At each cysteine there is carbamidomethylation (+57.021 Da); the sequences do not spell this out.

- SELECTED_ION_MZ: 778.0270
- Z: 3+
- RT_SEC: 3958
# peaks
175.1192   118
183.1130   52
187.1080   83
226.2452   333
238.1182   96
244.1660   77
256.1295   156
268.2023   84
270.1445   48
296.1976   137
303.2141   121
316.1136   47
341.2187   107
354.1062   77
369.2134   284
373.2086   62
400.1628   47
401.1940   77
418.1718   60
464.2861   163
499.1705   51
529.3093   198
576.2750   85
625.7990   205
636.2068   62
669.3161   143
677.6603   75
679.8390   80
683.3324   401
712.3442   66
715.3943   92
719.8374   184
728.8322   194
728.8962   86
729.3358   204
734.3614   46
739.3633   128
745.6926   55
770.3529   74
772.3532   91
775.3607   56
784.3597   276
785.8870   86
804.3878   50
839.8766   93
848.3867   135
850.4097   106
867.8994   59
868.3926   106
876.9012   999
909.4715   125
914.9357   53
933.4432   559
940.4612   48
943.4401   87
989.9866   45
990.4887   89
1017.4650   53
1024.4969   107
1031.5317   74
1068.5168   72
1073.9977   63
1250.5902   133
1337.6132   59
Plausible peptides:
1. VSS(+79.97)ILGQETSPEDGHWPEKR	90%
2. VS(+79.97)SILGQETSPEDGHWPEKR	5%
Chemical formula: C97H151N28O37P | Precursor error: +2.5 ppm
Peak annotations for the leading candidate:
| m/z | ion |
|---|---|
| 175.1192 | y(1) |
| 187.1080 | b(2) |
| 256.1295 | b(3)-H3PO4 |
| 303.2141 | y(2) |
| 354.1062 | b(3) |
| 369.2134 | b(4)-H3PO4 |
| 529.3093 | y(4) |
| 625.7990 | y(10)++ |
| 669.3161 | y(11)++ |
| 715.3943 | y(5) |
| 719.8374 | y(12)++ |
| 772.3532 | precursor-NH3+++ |
| 775.3607 | y(13)-H2O++ |
| 784.3597 | y(13)++ |
| 839.8766 | y(14)-NH3++ |
| 848.3867 | y(14)++ |
| 867.8994 | y(15)-H2O++ |
| 868.3926 | y(15)-NH3++ |
| 876.9012 | y(15)++ |
| 909.4715 | y(7) |
| 933.4432 | y(16)++ |
| 989.9866 | y(17)++ |
| 990.4887 | y(17)++ isotope |
| 1024.4969 | y(8) |
| 1250.5902 | y(10) |
| 1337.6132 | y(11) |

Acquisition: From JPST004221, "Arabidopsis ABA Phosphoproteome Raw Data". Sample organism: Arabidopsis thaliana. Protein digestion was performed with trypsin. MS instrument: Q Exactive | fragmentation: HCD.